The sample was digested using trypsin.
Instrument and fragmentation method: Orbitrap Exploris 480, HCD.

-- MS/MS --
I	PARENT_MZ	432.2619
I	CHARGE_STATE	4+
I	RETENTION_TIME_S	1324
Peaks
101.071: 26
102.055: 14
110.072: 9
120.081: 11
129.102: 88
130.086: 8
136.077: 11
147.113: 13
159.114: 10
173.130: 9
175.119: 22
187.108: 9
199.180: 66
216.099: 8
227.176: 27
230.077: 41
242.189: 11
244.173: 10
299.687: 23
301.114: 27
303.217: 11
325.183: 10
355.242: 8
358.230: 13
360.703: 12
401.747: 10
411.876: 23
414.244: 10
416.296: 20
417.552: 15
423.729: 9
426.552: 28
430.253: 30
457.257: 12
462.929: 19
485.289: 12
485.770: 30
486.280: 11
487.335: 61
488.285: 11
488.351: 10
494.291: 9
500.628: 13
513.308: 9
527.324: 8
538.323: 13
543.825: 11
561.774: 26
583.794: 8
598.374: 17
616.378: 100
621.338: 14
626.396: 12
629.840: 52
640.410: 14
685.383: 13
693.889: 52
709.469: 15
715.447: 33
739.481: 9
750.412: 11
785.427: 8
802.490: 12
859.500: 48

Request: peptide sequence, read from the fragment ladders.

Precursor neutral mass is 1725.018 Da (m/z 432.2619, charge state 4+).

Beginning at water plus a proton (19.018), read the y ions from the C-terminus:
y1 147.113: +128.095 = K
y2 303.217: +156.104 = R
y3 416.296: +113.079 = L/I
y4 487.335: +71.039 = A
y5 616.378: +129.043 = E
y6 715.447: +99.069 = V
y7 802.490: +87.043 = S
y8 859.500: +57.010 = G
From the final y ion to the whole peptide (MH+): 866.53 = a stretch that the mass alone does not identify

b ladder, starting at 1.007 for a proton, read from the N-terminus:
b2 227.176: +226.169 = a gap consistent with L/I + L/I
b(n) 640.410: +413.234 = a stretch that the mass alone does not identify
b(n) 739.481: +99.071 = V

Given the precursor mass, the b ion at 739.481 and the y ion at 859.500 break bonds that are 128.05 apart: Q

What the steps support is {226.169}{413.234}VQGSVEALRK; they leave the rest open. Mass does not tell L from I, so L stands for either.

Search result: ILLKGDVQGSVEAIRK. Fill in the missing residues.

226.169 = IL (calculated 226.168)
413.234 = LKGD (calculated 413.227)
Calculated mass 1725.015 Da; observed 1725.018 Da.

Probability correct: 99%
Peak annotations: 147.113 [y1]; 303.217 [y2]; 416.296 [y3]; 487.335 [y4]; 244.173 [y4++]; 616.378 [y5]; 715.447 [y6]; 358.230 [y6++]; 802.490 [y7]; 401.747 [y7++]; 859.500 [y8]; 430.253 [y8++]; 494.291 [y9++]; 543.825 [y10++]; 629.840 [y12++]; 693.889 [y13++]; 462.929 [y13+++]; 500.628 [y14+++]; 538.323 [y15+++]; 227.176 [b2]; 640.410 [b6]; 739.481 [b7]; 527.324 [b15+++]; 129.102 [y1-H2O]; 130.086 [y1-NH3]; 598.374 [y5-H2O]; 299.687 [y5-H2O++]; 485.289 [y9-H2O++]; 485.770 [y9-NH3++]; 621.338 [y12-NH3++]; 685.383 [y13-NH3++]; 199.180 [a2]; 159.114 [int(SV-CO)]; 187.108 [int(SV)]; 242.189 [int(LK)]; 101.071 [imm. Q]; 102.055 [imm. E]